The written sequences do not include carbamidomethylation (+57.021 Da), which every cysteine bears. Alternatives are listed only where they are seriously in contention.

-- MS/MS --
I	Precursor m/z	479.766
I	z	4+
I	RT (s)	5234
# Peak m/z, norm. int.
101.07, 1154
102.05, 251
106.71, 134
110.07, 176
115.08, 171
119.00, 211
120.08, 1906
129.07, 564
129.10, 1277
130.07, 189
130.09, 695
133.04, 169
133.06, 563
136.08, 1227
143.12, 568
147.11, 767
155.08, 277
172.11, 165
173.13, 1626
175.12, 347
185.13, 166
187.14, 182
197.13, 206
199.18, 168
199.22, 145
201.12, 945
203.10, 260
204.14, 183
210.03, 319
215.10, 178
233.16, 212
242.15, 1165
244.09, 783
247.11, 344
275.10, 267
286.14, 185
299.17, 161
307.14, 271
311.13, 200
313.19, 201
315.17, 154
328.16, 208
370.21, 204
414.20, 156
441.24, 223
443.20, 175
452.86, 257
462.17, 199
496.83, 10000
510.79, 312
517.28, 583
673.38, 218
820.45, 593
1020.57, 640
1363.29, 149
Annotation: 147.11 [y1 +K], 307.14 [y2 +C], 517.28 [y4 +PL], 673.38 [y5 +R], 820.45 [y6 +F], 1020.57 [y8 +SL], 510.79 [y8^2], 129.07 [b2 +GA], 242.15 [b3 +L], 370.21 [b4 +Q], 441.24 [b5 +A], 129.10 [y1-H2O], 130.09 [y1-NH3], 101.07 [a2], 286.14 [int. AVD], 299.17 [int. QAV], 313.19 [int. ALQ], 414.20 [int. QAVD], 120.08 [immonium F], 133.04 [immonium C(cam)]
Top candidate: GALQAVDQLSLFRPLCK
Reliability: firm
Modifications: only the fixed ones | Formula: C85H142N24O24S | Theoretical neutral mass: 1915.0350 Da | Intensity explained: 35% | Bond coverage: 10 of 16 | From protein: 2-hydroxyacyl-CoA lyase 2 (ILVBL, A1L0T0)

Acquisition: Species sampled: Homo sapiens. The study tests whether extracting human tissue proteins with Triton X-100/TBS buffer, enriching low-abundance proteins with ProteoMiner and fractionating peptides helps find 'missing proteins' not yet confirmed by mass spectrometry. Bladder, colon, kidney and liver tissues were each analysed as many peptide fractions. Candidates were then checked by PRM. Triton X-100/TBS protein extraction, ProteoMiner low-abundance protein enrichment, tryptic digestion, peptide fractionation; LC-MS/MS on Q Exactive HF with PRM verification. Conditions of this sample: material: colon tissue; method: LC-MS/MS, Q Exactive HF. Digested with trypsin. Fragmentation: HCD.